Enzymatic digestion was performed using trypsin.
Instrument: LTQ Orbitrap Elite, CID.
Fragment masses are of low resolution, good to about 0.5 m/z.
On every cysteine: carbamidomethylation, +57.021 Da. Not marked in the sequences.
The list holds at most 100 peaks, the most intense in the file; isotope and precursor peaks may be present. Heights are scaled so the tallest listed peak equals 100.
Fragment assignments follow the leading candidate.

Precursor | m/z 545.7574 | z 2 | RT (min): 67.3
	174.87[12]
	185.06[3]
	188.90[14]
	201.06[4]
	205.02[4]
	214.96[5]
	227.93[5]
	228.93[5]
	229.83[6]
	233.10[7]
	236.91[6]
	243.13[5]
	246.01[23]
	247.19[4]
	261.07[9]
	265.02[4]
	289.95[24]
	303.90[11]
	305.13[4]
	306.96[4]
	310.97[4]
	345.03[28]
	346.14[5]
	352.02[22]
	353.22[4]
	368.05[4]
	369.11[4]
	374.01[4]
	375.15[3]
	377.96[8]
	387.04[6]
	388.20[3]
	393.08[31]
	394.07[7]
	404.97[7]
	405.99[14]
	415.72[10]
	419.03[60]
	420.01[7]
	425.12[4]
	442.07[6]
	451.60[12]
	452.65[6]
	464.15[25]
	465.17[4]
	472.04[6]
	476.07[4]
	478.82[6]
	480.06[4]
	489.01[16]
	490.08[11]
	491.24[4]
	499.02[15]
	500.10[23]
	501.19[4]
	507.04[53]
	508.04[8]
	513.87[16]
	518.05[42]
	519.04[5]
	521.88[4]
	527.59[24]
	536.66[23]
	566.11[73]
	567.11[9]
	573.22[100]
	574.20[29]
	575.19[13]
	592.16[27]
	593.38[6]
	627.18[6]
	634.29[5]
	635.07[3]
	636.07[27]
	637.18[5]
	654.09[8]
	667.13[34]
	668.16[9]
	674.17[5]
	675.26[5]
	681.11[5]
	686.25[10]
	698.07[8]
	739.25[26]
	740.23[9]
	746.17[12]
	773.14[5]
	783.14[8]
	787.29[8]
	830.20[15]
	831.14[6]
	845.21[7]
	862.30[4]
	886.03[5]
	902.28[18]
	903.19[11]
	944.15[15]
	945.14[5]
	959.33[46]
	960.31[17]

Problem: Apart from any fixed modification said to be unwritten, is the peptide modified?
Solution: Yes, this peptide carries oxidation on M4.

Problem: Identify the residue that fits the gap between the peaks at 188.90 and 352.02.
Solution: Between the peaks lies a gap of 163.12, matching tyrosine (Y), for which the residue mass is 163.06.

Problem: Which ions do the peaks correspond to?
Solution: y2 at 246.01 | y3 at 393.08 | y4 at 464.15 | y5 at 592.16 | y6 at 739.25 | y7 at 902.28 | y7 2+ at 451.60 | y8 at 959.33 | b2 at 188.90 | b3 at 352.02 | b4 at 499.02 | b5 at 627.18 | b6 at 698.07 | b7 at 845.21 | b8 at 944.15 | b6-NH3 at 681.11 | prec-H2O 2+ at 536.66 | b3 M+1 at 353.22 | y3 M+1 at 394.07 | y4 M+1 at 465.17 | y6 M+1 at 740.23 | y7 M+1 at 903.19 | b8 M+1 at 945.14 | y8 M+1 at 960.31

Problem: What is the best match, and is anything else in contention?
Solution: {"MGYM[Oxidation]QAFVK": "99%"}

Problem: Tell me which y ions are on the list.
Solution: y2, y3, y4, y5, y6, y7 and y8.

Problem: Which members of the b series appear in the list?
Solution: b2, b3, b4, b5, b6, b7 and b8.